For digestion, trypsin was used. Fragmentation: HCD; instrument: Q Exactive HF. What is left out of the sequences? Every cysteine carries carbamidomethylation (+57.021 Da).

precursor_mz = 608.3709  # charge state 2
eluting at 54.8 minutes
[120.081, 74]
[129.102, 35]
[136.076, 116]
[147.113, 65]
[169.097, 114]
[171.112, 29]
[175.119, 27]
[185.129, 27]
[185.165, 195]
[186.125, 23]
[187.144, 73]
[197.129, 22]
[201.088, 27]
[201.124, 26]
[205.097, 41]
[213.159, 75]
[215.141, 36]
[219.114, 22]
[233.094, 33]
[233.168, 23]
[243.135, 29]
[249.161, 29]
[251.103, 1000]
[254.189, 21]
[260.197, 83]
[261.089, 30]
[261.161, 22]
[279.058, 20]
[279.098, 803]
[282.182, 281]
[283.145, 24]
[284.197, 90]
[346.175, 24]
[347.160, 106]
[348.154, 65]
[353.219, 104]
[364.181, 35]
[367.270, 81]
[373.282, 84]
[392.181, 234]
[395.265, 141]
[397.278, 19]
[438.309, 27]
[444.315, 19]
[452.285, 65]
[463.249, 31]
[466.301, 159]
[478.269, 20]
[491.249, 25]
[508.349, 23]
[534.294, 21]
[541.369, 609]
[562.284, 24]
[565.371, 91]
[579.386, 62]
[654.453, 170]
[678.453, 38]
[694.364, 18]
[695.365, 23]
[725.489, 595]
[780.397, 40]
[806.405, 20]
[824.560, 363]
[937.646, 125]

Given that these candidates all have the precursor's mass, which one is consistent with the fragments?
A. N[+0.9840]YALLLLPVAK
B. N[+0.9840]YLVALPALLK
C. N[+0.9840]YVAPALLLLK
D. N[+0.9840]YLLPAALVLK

The answer is B. Count of matched b and y ions: 3 for A, 13 for B, 5 for C and 6 for D.

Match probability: 98%
Ions assigned: 129.10 is y(1)-18 | 136.08 is Y immonium | 147.11 is y(1) | 169.10 is int PA | 171.11 is int VA | 185.13 is int AL | 185.17 is int LV-28 | 213.16 is int LV | 251.10 is a(2) | 260.20 is y(2) | 261.09 is b(2)-18 | 279.10 is b(2) | 282.18 is int ALP | 284.20 is int LVA | 353.22 is int ALPA | 364.18 is a(3) | 373.28 is y(3) | 392.18 is b(3) | 395.27 is int LPAL | 397.28 is int LVAL | 444.32 is y(4) | 491.25 is b(4) | 534.29 is a(5) | 541.37 is y(5) | 562.28 is b(5) | 654.45 is y(6) | 725.49 is y(7) | 824.56 is y(8) | 937.65 is y(9)